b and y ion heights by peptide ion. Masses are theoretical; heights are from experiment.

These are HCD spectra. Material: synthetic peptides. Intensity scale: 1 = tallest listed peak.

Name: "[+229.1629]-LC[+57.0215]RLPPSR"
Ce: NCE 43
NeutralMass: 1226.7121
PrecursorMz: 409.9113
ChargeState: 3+
mz_values: [175.119,228.632,262.151,330.197,343.254,359.204,363.224,386.739,435.265,443.240,456.257,483.791,503.285,569.341,659.386]
intensity_values: [0.98,0.08,0.08,0.95,0.50,0.54,0.04,0.29,0.07,0.06,1.00,0.03,0.30,0.21,0.05]
ann: ["y1","y4++","y2","b3++","b1","y3","y6++","b4++","b5++","y7++","y4","b6++","b2","y5","b3"]

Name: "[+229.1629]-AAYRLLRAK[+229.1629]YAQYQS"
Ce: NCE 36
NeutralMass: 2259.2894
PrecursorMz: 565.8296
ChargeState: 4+
mz_values: [106.050,234.108,301.207,346.208,358.564,372.244,397.172,501.329,535.308,555.684,579.363,622.049,672.367,676.403,719.090,728.909,785.451,932.570]
intensity_values: [0.30,0.21,0.06,0.45,0.12,0.15,0.03,0.15,0.18,0.09,0.42,1.00,0.06,0.91,0.30,0.06,0.21,0.06]
ann: ["y1","y2","b1","b4++","b7+++","b2","y3","b9+++","b3","b10+++","b11+++","b12+++","y9++","b13+++","b14+++","y10++","y11++","b12++"]

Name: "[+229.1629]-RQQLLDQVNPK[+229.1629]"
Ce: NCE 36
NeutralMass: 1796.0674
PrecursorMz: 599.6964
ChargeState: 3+
mz_values: [237.168,257.669,294.189,321.698,376.276,378.240,386.271,434.782,473.328,492.295,514.330,556.325,578.350,587.371,605.859,642.388,662.880,686.440,711.407,755.473,814.498,868.557,929.525,983.584,1111.642,1210.711,1324.753]
intensity_values: [0.12,0.01,0.02,0.03,0.25,0.09,0.03,0.07,0.70,1.00,0.03,0.50,0.33,0.23,0.11,0.03,0.21,0.08,0.01,0.03,0.10,0.03,0.04,0.15,0.10,0.04,0.06]
ann: ["y2++","b2++","y3++","b3++","y1","b4++","b1","b5++","y2","b6++","b2","b7++","y8++","y3","b8++","b3","b9++","y4","b10++","b4","y5","b5","y6","b6","b7","b8","b9"]

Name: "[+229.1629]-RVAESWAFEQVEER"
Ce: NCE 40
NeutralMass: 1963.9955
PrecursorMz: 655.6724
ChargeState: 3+
mz_values: [175.119,193.639,243.174,278.692,304.162,343.213,386.271,386.729,433.204,479.769,485.340,504.243,515.288,532.273,556.377,588.822,653.343,660.331,685.419,717.372,772.451,789.374,790.373,936.442,958.531,1007.479,1029.568,1176.636,1193.559,1280.591,1305.679,1409.633,1433.737,1480.670]
intensity_values: [1.00,0.14,0.02,0.07,0.95,0.40,0.11,0.54,0.25,0.60,0.02,0.03,0.73,0.36,0.07,0.35,0.42,0.61,0.31,0.25,0.38,0.72,0.21,0.88,0.28,0.62,0.34,0.12,0.11,0.09,0.11,0.03,0.04,0.02]
ann: ["y1","b1++","b2++","b3++","y2","b4++","b1","b5++","y3","b6++","b2","y8++","b7++","y4","b3","b8++","b9++","y5","b4","b10++","b5","y6","y13++","y7","b6","y8","b7","b8","y9","y10","b9","y11","b10","y12"]

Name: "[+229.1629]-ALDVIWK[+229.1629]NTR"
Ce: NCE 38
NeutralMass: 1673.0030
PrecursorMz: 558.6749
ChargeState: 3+
mz_values: [175.119,276.167,301.207,374.237,390.210,414.291,467.277,523.819,529.318,573.353,628.387,630.867,642.908,687.409,699.929,741.471,747.467,750.453,933.547,1046.631]
intensity_values: [0.39,0.10,0.24,0.02,0.07,0.12,0.12,0.10,1.00,1.00,0.39,0.07,0.15,0.15,0.10,0.20,0.05,0.17,0.07,0.02]
ann: ["y1","y2","b1","y4++","y3","b2","y5++","y6++","b3","y7++","b4","y8++","b7++","y9++","b8++","b5","y4","b9++","y5","y6"]

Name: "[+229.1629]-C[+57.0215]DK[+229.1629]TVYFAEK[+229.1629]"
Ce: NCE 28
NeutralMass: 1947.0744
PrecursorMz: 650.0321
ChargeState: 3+
mz_values: [362.216,376.276,390.201,431.746,482.270,505.228,505.318,531.805,576.355,613.336,686.870,722.434,723.424,779.948,786.910,886.487,985.556,1086.603]
intensity_values: [0.02,0.27,0.06,0.16,0.27,0.35,0.21,1.00,0.34,0.79,0.38,0.57,0.42,0.08,0.13,0.31,0.04,0.03]
ann: ["y4++","y1","b1","b3++","b4++","b2","y2","b5++","y3","b6++","b7++","y8++","y4","y9++","b9++","y5","y6","y7"]

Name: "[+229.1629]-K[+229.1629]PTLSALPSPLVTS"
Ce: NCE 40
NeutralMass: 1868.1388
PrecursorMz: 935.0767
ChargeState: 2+
mz_values: [207.098,306.166,516.303,585.387,587.428,633.913,677.429,785.529,898.613,985.645,1056.682,1169.766,1353.851]
intensity_values: [0.08,0.03,0.08,1.00,0.85,0.04,0.15,0.06,0.08,0.21,0.33,0.21,0.01]
ann: ["y2","y3","y5","b7++","b1","b8++","b9++","b3","b4","b5","b6","b7","b9"]

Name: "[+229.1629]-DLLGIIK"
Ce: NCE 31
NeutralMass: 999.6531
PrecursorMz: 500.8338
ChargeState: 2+
mz_values: [147.113,260.197,345.197,373.281,430.302,458.281,571.365,628.387,656.471,741.471,854.555]
intensity_values: [0.38,0.27,0.04,0.02,0.03,0.06,0.09,0.80,0.03,1.00,0.27]
ann: ["y1","y2","b1","y3","y4","b2","b3","b4","y6","b5","b6"]

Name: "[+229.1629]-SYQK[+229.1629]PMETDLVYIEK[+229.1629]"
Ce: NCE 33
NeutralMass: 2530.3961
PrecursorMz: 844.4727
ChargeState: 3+
mz_values: [317.202,376.276,483.295,505.318,597.341,608.324,618.402,661.863,712.386,769.900,781.466,826.442,875.976,880.534,957.508,965.582,993.618,1108.645,1209.693]
intensity_values: [0.05,0.30,0.24,0.30,0.10,0.10,0.21,0.22,0.09,1.00,0.45,0.66,0.54,0.17,0.21,0.06,0.12,0.11,0.06]
ann: ["b1","y1","b4++","y2","b6++","b3","y3","b7++","b8++","b9++","y4","b10++","b11++","y5","b12++","b4","y6","y7","y8"]

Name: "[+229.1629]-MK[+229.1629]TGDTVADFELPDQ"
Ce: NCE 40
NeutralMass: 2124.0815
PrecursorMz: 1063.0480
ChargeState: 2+
mz_values: [147.076,262.103,359.156,361.211,472.240,596.344,631.863,689.376,718.469,762.910,819.516,827.432,876.538,991.565,1092.612,1191.681,1262.718,1377.745,1524.813]
intensity_values: [0.21,0.32,0.31,0.06,0.03,0.18,0.13,1.00,0.08,0.06,0.03,0.04,0.01,0.20,0.05,0.03,0.02,0.12,0.02]
ann: ["y1","y2","y3","b1","y4","b7++","b8++","b9++","b2","b10++","b3","b11++","b4","b5","b6","b7","b8","b9","b10"]

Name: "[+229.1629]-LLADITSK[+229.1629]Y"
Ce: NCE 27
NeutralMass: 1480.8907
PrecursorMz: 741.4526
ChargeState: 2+
mz_values: [343.254,456.338,527.375,539.339,626.371,642.402,650.916,727.419,755.486,840.503,856.534,955.530,1026.567,1139.651]
intensity_values: [0.44,0.38,0.29,0.10,0.17,1.00,0.84,0.45,0.31,0.93,0.15,0.46,0.52,0.59]
ann: ["b1","b2","b3","y2","y3","b4","b8++","y4","b5","y5","b6","y6","y7","y8"]

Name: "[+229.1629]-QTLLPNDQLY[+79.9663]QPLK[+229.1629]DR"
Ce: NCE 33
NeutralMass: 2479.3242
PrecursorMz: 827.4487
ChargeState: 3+
mz_values: [175.119,290.146,324.206,358.229,429.274,459.276,493.303,572.361,614.818,647.404,671.360,685.445,735.389,792.903,857.541,896.540,898.451,954.993,1011.567,1062.059,1139.626,1153.614,1228.629,1495.740]
intensity_values: [0.38,0.07,0.15,0.23,0.29,0.15,0.05,0.36,0.09,0.07,0.06,1.00,0.10,0.07,0.21,0.05,0.41,0.07,0.37,0.08,0.05,0.22,0.11,0.04]
ann: ["y1","y2","y3++","b1","y5++","b2","y6++","b3","y7++","y3","y8++","b4","y9++","y10++","y5","b6","y12++","y13++","b7","y15++","b8","b15++","y7","b10"]

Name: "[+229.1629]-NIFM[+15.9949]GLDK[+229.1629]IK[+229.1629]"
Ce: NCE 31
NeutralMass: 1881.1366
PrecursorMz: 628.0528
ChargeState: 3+
mz_values: [344.213,376.276,423.812,457.297,481.326,489.360,537.868,566.379,604.366,639.896,697.399,713.431,751.401,753.941,769.973,808.422,921.507,961.645,1036.533,1131.750]
intensity_values: [0.16,0.16,1.00,0.17,0.06,0.07,0.03,0.11,0.10,0.07,0.07,0.18,0.02,0.09,0.08,0.02,0.02,0.03,0.23,0.02]
ann: ["b1","y1","y3++","b2","y4++","y2","y5++","y6++","b3","y7++","b8++","y8++","b4","b9++","y9++","b5","b6","y4","b7","y6"]

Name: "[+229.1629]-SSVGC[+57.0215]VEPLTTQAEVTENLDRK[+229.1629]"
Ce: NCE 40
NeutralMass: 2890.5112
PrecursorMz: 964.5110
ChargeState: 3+
mz_values: [266.692,317.202,376.276,404.234,437.769,502.290,503.303,532.377,552.814,560.324,602.348,647.404,702.388,720.355,760.488,766.418,816.941,819.423,867.465,874.531,924.007,948.466,972.534,1003.573,1045.519,1086.589,1104.621,1158.603,1203.689,1259.650,1332.732,1403.769,1531.828,1632.875,1733.923]
intensity_values: [0.24,0.17,0.29,0.33,0.07,0.03,0.26,0.29,0.02,0.24,0.08,0.03,0.05,0.67,0.04,0.02,0.04,0.38,0.05,0.11,0.02,1.00,0.14,0.07,0.07,0.02,0.19,0.10,0.15,0.04,0.13,0.16,0.05,0.07,0.05]
ann: ["y2++","b1","y1","b2","y5++","y6++","b3","y2","y7++","b4","y8++","y3","y10++","b5","y4","y11++","y12++","b6","y13++","y5","y14++","b7","y15++","y6","b8","y17++","y7","b9","y8","b10","y9","y10","y11","y12","y13"]